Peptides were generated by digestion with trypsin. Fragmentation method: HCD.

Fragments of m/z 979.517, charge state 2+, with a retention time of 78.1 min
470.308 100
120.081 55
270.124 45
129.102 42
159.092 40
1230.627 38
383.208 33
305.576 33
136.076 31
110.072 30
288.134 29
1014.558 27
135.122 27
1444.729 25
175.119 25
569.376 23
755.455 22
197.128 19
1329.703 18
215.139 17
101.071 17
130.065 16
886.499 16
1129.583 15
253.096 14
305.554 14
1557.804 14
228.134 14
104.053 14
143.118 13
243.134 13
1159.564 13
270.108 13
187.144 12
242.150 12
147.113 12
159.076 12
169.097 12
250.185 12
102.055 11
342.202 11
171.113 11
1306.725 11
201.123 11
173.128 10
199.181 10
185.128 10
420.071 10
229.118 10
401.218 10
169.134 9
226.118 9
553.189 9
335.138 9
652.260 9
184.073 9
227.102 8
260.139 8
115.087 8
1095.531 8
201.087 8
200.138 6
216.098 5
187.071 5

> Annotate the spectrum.
101.071 [Imm-Q] | 104.053 [Imm-M] | 159.092 [Imm-W] | 169.134 [int. VP-CO] | 173.128 [int. VT-CO] | 175.119 [y1] | 187.144 [int. TI-CO] | 197.128 [int. VP] | 201.123 [int. VT] | 215.139 [int. TI] | 229.118 [int. LD] | 260.139 [a2] | 270.124 [b2-H2O] | 288.134 [b2] | 342.202 [int. ILD] | 383.208 [b3-H2O] | 401.218 [b3] | 470.308 [y4] | 569.376 [y5] | 755.455 [y6] | 886.499 [y7] | 1014.558 [y8] | 1129.583 [y9] | 1230.627 [y10] | 1329.703 [y11] | 1444.729 [y12] | 1557.804 [y13]

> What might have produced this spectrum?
{"WTILDVTDQMWVPVVR": 0.99}

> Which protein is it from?
Phosphoglycerate mutase 2 (Pgam2, O70250), residues 68 to 83.

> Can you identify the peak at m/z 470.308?
m/z 470.308: y4, the last 4 residues (PVVR), charge 1+.

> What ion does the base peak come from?
m/z 470.308 represents y4, namely the last 4 residues (PVVR), charge 1+.

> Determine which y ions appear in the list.
y1, y4, y5, y6, y7, y8, y9, y10, y11, y12 and y13.